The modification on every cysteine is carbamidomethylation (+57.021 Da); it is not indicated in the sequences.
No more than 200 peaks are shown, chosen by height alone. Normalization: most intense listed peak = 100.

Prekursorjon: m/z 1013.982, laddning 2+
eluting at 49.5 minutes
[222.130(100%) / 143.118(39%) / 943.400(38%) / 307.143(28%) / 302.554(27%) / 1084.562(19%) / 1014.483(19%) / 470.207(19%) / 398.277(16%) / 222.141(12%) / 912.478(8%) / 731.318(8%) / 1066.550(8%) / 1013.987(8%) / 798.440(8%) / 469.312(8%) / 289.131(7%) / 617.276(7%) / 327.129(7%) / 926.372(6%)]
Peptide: AIK(+14.02)AAEEANTAPDNFYCK, 0.85
Molecular formula: C88H135N23O30S | Calculated mass: 2025.9466 Da | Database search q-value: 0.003 | Measured neutral mass: 2025.949 Da
Peak labels:
* 289.131 = y2-H2O
* 307.143 = y2
* 327.129 = internal-PDN
* 398.277 = b4
* 469.312 = b5
* 470.207 = y3
* 617.276 = y4
* 731.318 = y5
* 798.440 = b8
* 912.478 = b9
* 926.372 = y7-NH3
* 943.400 = y7
* 1013.987 = p(2+)
* 1014.483 = p(2+) 13C
* 1066.550 = b11-H2O
* 1084.562 = b11

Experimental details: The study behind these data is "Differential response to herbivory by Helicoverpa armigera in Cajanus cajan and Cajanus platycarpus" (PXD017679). This one is from Cajanus cajan. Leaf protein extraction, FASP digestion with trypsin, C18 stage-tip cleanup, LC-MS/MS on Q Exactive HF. The sample: material: leaf. Peptides were generated by digestion with trypsin. Mass spectrometer: Q Exactive HF.